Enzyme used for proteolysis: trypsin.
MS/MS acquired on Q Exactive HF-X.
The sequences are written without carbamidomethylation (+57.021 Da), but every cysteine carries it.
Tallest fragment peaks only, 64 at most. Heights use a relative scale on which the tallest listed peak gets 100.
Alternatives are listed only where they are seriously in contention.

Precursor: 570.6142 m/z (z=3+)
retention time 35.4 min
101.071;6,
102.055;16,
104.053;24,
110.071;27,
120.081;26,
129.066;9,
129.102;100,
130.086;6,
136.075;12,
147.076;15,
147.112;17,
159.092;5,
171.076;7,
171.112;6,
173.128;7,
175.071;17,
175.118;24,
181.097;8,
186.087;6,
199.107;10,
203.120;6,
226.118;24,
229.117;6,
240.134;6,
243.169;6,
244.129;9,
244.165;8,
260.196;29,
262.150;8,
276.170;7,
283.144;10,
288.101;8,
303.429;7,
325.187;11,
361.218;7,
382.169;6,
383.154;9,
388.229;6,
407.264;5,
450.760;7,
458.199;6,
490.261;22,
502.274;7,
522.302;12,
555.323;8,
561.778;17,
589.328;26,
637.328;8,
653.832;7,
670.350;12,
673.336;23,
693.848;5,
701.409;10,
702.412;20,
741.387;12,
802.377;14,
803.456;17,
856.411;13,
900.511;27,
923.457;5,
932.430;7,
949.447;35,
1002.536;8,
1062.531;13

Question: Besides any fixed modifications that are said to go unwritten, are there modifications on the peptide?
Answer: No modification to report.

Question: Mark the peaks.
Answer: 949.447 is y8, 120.081 is immonium F, 175.118 is y1, 104.053 is immonium M, 673.336 is y6, 175.071 is b2, 102.055 is immonium E, 147.076 is a2, 802.377 is y7, 1062.531 is y9, 288.101 is b3-H2O, 502.274 is y4, 388.229 is y3

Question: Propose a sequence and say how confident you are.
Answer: SSMVDKIFEGNNNVR (confidence 99%)

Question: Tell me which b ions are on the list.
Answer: b2.

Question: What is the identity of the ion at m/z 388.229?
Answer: That peak, m/z 388.229, is y3: the last 3 residues (NVR), charge 1+.

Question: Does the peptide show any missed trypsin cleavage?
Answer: The chain stayed uncut after K6, which makes 1.

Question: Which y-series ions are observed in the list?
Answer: y1, y3, y4, y6, y7, y8 and y9.